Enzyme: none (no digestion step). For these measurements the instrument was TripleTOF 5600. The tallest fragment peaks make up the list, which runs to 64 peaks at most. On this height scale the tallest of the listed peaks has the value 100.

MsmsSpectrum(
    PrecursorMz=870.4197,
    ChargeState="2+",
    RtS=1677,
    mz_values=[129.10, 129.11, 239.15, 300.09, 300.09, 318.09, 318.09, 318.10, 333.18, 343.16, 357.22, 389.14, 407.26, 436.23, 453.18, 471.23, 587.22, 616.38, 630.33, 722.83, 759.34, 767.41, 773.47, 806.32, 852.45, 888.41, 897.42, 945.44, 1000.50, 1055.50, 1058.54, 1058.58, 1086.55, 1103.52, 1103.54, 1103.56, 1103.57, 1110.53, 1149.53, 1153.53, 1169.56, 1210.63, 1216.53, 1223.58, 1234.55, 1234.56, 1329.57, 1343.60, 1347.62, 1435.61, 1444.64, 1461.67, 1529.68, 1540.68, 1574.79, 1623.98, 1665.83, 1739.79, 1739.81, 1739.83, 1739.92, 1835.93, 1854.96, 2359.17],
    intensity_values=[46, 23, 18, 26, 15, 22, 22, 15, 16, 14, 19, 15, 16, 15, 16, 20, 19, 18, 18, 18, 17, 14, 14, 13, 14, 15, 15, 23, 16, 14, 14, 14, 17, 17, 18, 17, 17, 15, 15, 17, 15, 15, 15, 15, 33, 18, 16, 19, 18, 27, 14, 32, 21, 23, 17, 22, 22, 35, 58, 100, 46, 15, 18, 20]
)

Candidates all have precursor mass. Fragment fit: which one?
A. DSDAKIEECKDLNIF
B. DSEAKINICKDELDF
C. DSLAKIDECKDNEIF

Option A: DSDAKIEECKDLNIF.

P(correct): 99%
Peak assignments: b3-18 (300.09) | b3 (318.09) | internal KDL (357.22) | b4 (389.14) | b6 (630.33) | b13-17(2+) (722.83) | b7 (759.34) | y7 (852.45) | b8 (888.41) | y9 (1110.53) | b11-18 (1216.53) | y10 (1223.58) | b11 (1234.55) | b12-18 (1329.57) | b12 (1347.62) | b13-17 (1444.64) | b13 (1461.67) | b14 (1574.79) | prec (1739.83)